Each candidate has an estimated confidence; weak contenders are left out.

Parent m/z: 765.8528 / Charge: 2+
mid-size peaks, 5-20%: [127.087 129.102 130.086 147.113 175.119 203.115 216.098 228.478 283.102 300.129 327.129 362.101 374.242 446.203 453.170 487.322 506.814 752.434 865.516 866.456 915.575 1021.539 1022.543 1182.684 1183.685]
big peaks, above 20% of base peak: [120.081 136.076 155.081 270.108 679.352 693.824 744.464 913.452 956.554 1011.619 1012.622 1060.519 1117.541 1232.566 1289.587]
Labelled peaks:
ion	m/z
y1 +R	175.119
y6	679.352
y8 +FS	913.452
y9 +F	1060.519
y10 +G	1117.541
y11 +D	1232.566
y12 +G	1289.587
y13(2+) +P	693.824
b6-18	453.170
internal PGD	270.108
internal GPGD	327.129
imm. F	120.081
Leading candidate: SGPGDGFFSSAFQAR [high]
Mods: none; Formula: C68H95N19O22; Precursor mass error: +0.7 ppm; Explained intensity: 42%; Bonds covered: 8 of 14; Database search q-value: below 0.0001; Protein: Protein O-mannosyl-transferase 2 (POMT2, Q9UKY4); Position in protein: 308-322; Neutral mass: 1529.691 Da
Likely also present: MSQGNPGLGSLLNIK (2+, m/z 764.91): y1 147.113, y3 374.242, y4 487.322, y7 744.464, y10 1011.619, y12 1182.684

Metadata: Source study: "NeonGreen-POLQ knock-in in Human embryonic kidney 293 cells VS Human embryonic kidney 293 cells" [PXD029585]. Origin (species): Homo sapiens. Experimental condition: strain: HEK-293T; material: nuclear extract; extract: mNeonGreen-Trap immunoprecipitation. Digest: trypsin. Fragment spectra were generated by HCD and measured on Orbitrap Exploris 480.